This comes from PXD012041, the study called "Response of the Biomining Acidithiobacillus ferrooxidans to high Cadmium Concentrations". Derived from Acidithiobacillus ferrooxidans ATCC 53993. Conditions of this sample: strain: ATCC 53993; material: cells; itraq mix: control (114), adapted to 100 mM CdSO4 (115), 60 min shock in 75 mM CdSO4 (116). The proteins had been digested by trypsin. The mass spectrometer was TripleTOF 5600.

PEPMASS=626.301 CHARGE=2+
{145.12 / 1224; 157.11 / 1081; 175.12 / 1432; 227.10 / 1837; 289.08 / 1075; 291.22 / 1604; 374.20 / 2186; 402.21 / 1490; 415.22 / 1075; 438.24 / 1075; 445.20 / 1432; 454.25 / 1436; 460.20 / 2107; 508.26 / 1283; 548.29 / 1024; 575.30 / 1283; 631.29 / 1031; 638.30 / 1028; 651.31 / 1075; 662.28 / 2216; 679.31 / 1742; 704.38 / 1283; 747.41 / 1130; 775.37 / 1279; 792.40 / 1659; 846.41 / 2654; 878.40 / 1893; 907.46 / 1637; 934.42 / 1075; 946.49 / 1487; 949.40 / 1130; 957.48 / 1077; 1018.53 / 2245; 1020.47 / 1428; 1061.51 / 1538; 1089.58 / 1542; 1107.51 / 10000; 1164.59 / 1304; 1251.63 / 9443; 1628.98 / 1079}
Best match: [iTRAQ4plex]-SAAC[Methylthio]RIPEAGS, probability 90%
Modifications: an iTRAQ 4-plex tag on the N-terminus and methylthio (MMTS) blocking on C4 | Calculated monoisotopic mass: 1250.5869 Da | Explained intensity: 17% | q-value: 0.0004 | Organism: Acidithiobacillus ferrooxidans | Precursor neutral mass: 1250.587 Da | Order taken from the database: C4-R5, P7-S11
Fragment annotation:
460.20 y5
662.28 b5-NH3
679.31 b5
775.37 b6-NH3
792.40 b6
878.40 y8
1020.47 y10